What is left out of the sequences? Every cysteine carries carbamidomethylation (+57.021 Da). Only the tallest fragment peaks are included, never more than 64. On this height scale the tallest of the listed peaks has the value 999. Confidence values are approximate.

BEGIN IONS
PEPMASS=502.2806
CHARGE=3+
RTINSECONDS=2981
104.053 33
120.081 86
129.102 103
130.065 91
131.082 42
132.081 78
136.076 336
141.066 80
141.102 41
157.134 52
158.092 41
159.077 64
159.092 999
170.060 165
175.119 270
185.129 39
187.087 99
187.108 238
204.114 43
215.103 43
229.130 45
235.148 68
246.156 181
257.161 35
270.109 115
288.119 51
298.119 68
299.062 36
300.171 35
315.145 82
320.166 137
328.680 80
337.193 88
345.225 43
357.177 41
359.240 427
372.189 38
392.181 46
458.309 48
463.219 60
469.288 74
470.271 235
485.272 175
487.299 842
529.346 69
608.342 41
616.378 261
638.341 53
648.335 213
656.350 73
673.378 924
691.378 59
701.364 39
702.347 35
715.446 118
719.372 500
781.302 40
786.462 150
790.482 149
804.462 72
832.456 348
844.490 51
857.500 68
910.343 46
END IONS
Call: KQDLYALWQLAR 99%
Mods: none
Chemical formula: C70H109N19O18
Theoretical neutral mass: 1503.8198 Da
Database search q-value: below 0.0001
Protein match: Nitrite/sulfite reductase (cysI1, Q0K7E6)
Position in protein: 387-398
Neutral mass: 1503.820 Da
Peak identities: 159.092 W immonium; 673.378 y5; 487.299 y4; 719.372 b6; 359.240 y3; 832.456 b7; 136.076 Y immonium; 175.119 y1; 470.271 y4-NH3; 648.335 b5; 246.156 y2; 485.272 b4; 786.462 y6; 337.193 y5(2+); 120.081 b2-H2O(2+); 315.145 internal WQ; 328.680 y5-NH3(2+); 469.288 y4-H2O; 656.350 y5-NH3; 804.462 a7; 857.500 y7; 463.219 internal DLYA; 691.378 a6; 157.134 internal AL-CO; 392.181 internal DLY; 229.130 y2-NH3; 357.177 internal QDL; 158.092 y1-NH3; 701.364 b6-H2O; 185.129 internal AL; 372.189 b3; 300.171 internal LW; 702.347 b6-NH3; 257.161 b2

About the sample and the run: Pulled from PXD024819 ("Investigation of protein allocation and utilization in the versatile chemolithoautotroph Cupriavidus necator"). The sample was taken from Cupriavidus necator H16. Conditions of this sample: strain: H16 (DSM 428); genome: GCA_000009285.2; material: whole cells; setting: chemostat steady state; medium: minimal medium, ammonium limitation (fructose carbon source); dilution rate: 0.25 per hour. Protein digestion was performed with trypsin. Measured on Q Exactive HF (HCD).